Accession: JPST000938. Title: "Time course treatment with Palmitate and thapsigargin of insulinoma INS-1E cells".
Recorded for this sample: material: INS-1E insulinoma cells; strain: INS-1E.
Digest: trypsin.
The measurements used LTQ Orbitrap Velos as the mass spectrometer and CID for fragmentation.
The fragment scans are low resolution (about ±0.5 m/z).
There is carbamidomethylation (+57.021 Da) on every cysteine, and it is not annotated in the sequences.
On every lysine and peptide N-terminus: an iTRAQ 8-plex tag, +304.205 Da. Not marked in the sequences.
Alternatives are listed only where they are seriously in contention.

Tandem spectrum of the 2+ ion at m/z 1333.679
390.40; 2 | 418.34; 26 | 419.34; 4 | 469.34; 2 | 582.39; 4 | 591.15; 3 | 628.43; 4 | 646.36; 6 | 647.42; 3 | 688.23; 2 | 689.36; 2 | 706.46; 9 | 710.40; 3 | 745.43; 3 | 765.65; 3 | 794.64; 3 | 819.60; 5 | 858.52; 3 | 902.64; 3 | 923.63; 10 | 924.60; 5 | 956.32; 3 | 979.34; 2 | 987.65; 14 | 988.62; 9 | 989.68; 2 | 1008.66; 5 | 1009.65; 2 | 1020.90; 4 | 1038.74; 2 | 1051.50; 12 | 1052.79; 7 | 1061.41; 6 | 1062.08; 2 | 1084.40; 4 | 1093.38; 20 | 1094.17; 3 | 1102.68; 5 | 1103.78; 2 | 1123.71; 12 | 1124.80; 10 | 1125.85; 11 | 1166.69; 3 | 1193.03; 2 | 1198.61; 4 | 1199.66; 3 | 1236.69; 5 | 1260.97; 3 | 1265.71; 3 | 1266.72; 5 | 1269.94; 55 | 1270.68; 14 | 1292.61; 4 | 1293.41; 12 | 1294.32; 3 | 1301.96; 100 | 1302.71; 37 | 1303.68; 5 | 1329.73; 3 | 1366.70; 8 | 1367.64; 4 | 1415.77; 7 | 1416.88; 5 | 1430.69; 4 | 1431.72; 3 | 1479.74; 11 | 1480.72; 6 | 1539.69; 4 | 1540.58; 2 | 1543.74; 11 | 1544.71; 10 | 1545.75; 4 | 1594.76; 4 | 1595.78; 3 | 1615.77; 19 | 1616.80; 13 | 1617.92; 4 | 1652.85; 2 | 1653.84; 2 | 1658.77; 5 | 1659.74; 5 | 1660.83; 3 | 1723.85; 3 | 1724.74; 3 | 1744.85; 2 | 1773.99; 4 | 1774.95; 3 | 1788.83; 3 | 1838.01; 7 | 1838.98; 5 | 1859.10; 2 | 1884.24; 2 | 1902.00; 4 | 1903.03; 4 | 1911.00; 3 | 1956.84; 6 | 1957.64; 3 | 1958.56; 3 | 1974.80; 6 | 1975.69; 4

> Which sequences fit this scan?
IPIHNEDITYDELVLM[Oxidation]M[Oxidation]QR
Conf.: firm
Runners-up: none in contention

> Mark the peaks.
710.40 = y5, 1051.50 = y8, 1166.69 = y9, 1329.73 = y10, 1430.69 = y11, 1543.74 = y12, 1658.77 = y13, 1902.00 = y15, 418.34 = b1, 628.43 = b3, 1008.66 = b6, 1123.71 = b7, 1236.69 = b8, 1615.77 = b11, 1744.85 = b12, 390.40 = a1, 419.34 = b1 isotope, 1009.65 = b6 isotope, 1124.80 = b7 isotope, 1431.72 = y11 isotope, 1544.71 = y12 isotope, 1616.80 = b11 isotope, 1659.74 = y13 isotope, 1903.03 = y15 isotope

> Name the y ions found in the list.
y5, y8, y9, y10, y11, y12, y13 and y15.